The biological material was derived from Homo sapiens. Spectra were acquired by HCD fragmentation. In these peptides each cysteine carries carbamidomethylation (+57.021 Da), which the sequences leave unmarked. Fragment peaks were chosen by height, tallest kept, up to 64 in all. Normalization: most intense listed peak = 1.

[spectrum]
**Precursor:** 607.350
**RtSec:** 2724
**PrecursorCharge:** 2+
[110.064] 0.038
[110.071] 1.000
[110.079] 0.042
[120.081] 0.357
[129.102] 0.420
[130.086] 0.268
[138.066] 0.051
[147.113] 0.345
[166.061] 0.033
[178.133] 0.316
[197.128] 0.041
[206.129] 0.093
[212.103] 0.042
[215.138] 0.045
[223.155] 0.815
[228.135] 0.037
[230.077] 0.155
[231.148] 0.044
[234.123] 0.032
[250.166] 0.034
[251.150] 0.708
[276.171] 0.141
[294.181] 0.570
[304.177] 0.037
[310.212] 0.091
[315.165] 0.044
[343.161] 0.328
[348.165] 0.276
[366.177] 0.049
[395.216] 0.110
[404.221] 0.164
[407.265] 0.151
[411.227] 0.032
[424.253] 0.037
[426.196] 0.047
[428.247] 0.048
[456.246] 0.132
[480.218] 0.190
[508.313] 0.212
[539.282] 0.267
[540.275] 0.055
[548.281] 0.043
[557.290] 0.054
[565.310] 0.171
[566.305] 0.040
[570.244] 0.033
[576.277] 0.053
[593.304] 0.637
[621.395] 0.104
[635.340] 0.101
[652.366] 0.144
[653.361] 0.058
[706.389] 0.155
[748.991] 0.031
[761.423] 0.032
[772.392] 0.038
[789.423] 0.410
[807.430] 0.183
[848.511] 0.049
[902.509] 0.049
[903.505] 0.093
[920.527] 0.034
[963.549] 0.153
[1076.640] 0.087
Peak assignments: 110.071 = imm H, 120.081 = imm F, 129.102 = y_1-H2O, 130.086 = y_1-NH3, 147.113 = y_1, 197.128 = internal IT-H2O, 215.138 = internal IT, 223.155 = a_2, 228.135 = internal NI, 230.077 = internal DN, 251.150 = b_2, 276.171 = y_2-H2O, 294.181 = y_2, 343.161 = internal LDN, 348.165 = b_3-H2O, 366.177 = b_3, 395.216 = b_7-H2O(2+), 404.221 = b_7(2+), 407.265 = y_3, 456.246 = internal LDNI, 480.218 = b_4, 508.313 = y_4, 565.310 = a_5, 576.277 = b_5-NH3, 593.304 = b_5, 621.395 = y_5, 706.389 = b_6, 789.423 = b_7-H2O, 807.430 = b_7, 902.509 = b_8-H2O, 920.527 = b_8, 963.549 = y_8, 1076.640 = y_9
Likeliest peptide: HLDNIITIFK
Est. probability: 99%
Explained intensity: 80%
Backbone bonds with an ion: 9 of 9
Organism: Homo sapiens
Precursor neutral mass: 1212.685 Da
Stretches of unproven order: none